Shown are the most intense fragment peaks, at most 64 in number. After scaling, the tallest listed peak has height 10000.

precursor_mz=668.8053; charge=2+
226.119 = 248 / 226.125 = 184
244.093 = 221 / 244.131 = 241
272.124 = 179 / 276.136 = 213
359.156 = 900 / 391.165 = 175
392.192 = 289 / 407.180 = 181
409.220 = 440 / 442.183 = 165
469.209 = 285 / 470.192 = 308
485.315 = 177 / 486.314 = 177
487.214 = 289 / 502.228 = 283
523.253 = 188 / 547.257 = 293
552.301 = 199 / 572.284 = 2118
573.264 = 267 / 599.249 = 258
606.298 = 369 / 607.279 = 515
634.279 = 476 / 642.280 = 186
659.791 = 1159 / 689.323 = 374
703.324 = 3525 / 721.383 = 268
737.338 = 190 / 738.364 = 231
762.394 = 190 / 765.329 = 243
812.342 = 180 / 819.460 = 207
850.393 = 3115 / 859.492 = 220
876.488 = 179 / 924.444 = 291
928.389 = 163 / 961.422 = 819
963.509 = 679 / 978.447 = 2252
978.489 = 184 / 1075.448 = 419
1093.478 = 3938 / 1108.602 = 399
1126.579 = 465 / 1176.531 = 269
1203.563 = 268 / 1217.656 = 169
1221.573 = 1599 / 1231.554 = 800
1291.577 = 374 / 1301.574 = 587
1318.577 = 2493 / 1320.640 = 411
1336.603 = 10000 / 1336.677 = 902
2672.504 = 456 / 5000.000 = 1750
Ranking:
1. DKDQFMYFSR - very strong
Elemental formula: C60H85N15O18S
Monoisotopic mass: 1335.5918 Da
Mass error: +3.2 ppm
Intensity explained: 68%
Cleavages seen: 8 of 9
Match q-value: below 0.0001
Order not shown by the fragments: S9-R10
Peak identities:
226.119 = 248 (b2-H2O) / 226.125 = 184 (n/a)
244.093 = 221 (int(DQ)) / 244.131 = 241 (b2)
272.124 = 179 (n/a) / 276.136 = 213 (int(QF))
359.156 = 900 (b3) / 391.165 = 175 (n/a)
392.192 = 289 (y3-NH3) / 407.180 = 181 (n/a)
409.220 = 440 (y3) / 442.183 = 165 (int(FMY))
469.209 = 285 (b4-H2O) / 470.192 = 308 (b4-NH3)
485.315 = 177 (n/a) / 486.314 = 177 (n/a)
487.214 = 289 (b4) / 502.228 = 283 (n/a)
523.253 = 188 (n/a) / 547.257 = 293 (n/a)
552.301 = 199 (n/a) / 572.284 = 2118 (y4)
573.264 = 267 (n/a) / 599.249 = 258 (n/a)
606.298 = 369 (n/a) / 607.279 = 515 (n/a)
634.279 = 476 (b5) / 642.280 = 186 (n/a)
659.791 = 1159 (p-H2O^2) / 689.323 = 374 (n/a)
703.324 = 3525 (y5) / 721.383 = 268 (n/a)
737.338 = 190 (n/a) / 738.364 = 231 (n/a)
762.394 = 190 (n/a) / 765.329 = 243 (b6)
812.342 = 180 (n/a) / 819.460 = 207 (n/a)
850.393 = 3115 (y6) / 859.492 = 220 (n/a)
876.488 = 179 (n/a) / 924.444 = 291 (n/a)
928.389 = 163 (b7) / 961.422 = 819 (y7-NH3)
963.509 = 679 (n/a) / 978.447 = 2252 (y7)
978.489 = 184 (n/a) / 1075.448 = 419 (b8)
1093.478 = 3938 (y8) / 1108.602 = 399 (n/a)
1126.579 = 465 (n/a) / 1176.531 = 269 (n/a)
1203.563 = 268 (y9-H2O) / 1217.656 = 169 (n/a)
1221.573 = 1599 (y9) / 1231.554 = 800 (n/a)
1291.577 = 374 (n/a) / 1301.574 = 587 (n/a)
1318.577 = 2493 (n/a) / 1320.640 = 411 (n/a)
1336.603 = 10000 (p) / 1336.677 = 902 (n/a)
2672.504 = 456 (n/a) / 5000.000 = 1750 (n/a)

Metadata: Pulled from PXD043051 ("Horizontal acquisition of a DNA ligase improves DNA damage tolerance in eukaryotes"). Sample origin: Adineta vaga. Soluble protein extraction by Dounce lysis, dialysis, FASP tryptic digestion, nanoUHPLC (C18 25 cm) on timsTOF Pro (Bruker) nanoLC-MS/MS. Experimental condition: material: whole animal soluble protein extract. Digested with trypsin. The spectra were recorded on timsTOF Pro.